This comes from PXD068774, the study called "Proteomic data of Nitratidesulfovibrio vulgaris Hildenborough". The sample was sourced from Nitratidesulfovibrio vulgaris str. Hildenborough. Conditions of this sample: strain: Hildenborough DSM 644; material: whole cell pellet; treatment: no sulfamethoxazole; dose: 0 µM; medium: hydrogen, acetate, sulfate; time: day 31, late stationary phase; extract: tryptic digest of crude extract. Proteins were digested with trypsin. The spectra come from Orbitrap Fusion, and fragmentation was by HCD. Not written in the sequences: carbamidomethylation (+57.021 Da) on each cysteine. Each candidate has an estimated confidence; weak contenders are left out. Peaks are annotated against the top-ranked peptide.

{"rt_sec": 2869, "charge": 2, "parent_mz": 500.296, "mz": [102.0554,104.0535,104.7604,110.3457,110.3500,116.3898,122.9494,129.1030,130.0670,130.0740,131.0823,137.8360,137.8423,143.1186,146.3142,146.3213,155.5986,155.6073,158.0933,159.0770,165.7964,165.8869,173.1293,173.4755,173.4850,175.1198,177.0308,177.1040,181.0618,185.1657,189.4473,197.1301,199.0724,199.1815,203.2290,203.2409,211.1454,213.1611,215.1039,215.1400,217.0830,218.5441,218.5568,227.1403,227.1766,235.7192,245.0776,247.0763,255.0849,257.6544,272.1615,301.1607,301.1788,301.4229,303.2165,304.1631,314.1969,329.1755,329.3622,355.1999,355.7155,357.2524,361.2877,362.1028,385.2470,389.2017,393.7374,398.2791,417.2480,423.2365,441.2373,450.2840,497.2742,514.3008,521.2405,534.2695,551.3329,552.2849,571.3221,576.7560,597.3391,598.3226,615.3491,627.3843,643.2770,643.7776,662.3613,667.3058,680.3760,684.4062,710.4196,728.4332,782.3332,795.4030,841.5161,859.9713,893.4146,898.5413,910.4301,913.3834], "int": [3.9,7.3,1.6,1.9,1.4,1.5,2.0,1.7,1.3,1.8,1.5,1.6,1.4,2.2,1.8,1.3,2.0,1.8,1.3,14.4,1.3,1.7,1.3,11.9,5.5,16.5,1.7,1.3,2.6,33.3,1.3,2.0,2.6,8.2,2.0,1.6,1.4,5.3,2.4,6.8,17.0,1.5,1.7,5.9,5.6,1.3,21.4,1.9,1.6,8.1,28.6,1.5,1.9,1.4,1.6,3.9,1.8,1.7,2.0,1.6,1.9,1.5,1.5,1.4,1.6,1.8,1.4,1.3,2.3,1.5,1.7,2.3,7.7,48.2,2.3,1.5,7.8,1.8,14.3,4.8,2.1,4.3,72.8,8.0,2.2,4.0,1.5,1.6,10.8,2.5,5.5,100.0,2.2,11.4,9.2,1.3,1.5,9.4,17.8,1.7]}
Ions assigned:
* 102.06 = imm. E
* 131.08 = a2
* 158.09 = y1-NH3
* 159.08 = b2
* 175.12 = y1
* 197.13 = int(IT-H2O)
* 199.18 = int(II-CO)
* 211.15 = int(PL)
* 215.14 = int(IT)
* 227.18 = int(II)
* 257.65 = y4++
* 272.16 = b3
* 304.16 = y2
* 355.72 = y6-H2O++
* 357.25 = a4
* 385.25 = b4
* 417.25 = y3
* 441.24 = int(TPLE)
* 497.27 = y4-NH3
* 514.30 = y4
* 597.34 = y5-H2O
* 598.32 = y5-NH3
* 615.35 = y5
* 710.42 = y6-H2O
* 728.43 = y6
* 841.52 = y7
* 898.54 = y8
Plausible peptides:
1. TGIITPLER	99%
Mods: none | Molecular formula: C44H78N12O14 | Calculated monoisotopic mass: 998.5760 Da | Bonds covered: 8 of 8 | From protein: Methyl-accepting chemotaxis protein (DVU_3082, Q726M4) | Position in protein: 212-220 | Order not fixed by the main ion series: none